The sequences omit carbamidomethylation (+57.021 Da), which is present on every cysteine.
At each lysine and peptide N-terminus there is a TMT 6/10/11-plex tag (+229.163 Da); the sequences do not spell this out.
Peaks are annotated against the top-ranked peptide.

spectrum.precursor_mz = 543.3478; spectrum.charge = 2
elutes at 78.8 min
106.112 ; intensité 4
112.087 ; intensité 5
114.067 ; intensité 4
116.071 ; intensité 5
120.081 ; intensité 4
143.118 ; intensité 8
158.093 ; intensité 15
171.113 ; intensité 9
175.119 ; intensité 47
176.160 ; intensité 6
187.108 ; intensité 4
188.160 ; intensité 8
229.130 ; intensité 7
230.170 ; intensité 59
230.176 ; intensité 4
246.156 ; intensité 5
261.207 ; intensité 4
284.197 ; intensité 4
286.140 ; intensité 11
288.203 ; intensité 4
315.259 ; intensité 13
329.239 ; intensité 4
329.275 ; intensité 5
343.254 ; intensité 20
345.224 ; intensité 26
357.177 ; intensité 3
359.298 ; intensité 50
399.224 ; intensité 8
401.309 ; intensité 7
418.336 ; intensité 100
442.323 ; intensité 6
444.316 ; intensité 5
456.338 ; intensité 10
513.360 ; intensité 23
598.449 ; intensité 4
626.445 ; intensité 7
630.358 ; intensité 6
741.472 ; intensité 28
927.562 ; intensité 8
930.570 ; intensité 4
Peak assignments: R-NH3 immonium (112.087), y1-NH3 (158.093), y1 (175.119), y2-NH3 (229.130), intact tag (230.170), y2 (246.156), int(LGI) (284.197), int(GID) (286.140), a1 (315.259), b1 (343.254), y3 (345.224), int(LGID) (399.224), b2 (456.338), b3 (513.360), a4 (598.449), b4 (626.445), y6 (630.358), b5 (741.472)
Proposed sequence: LLGIDVAR
Match confidence: secure, 99%
Could also be: -
Modifications: only the fixed ones
Calculated mass: 1084.6807 Da
Intensity explained: 54%
Bonds covered: 7 of 7
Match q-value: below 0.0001
Source protein: Protein panoramix (Panx, Q9W2H9)
Species: Drosophila melanogaster
Order taken from the database: none

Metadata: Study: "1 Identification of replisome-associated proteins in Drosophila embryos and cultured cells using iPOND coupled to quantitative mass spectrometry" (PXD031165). Sample source (organism): Drosophila melanogaster. Sample conditions: material: whole embryos; time: 3-5 h after egg laying (post-MZT); extract: iPOND streptavidin pull-down of EdU-labelled nascent chromatin; multiplexed conditions: EdU pulse and thymidine chase replicates. Proteins were subjected to digestion with trypsin. Frag. method: HCD.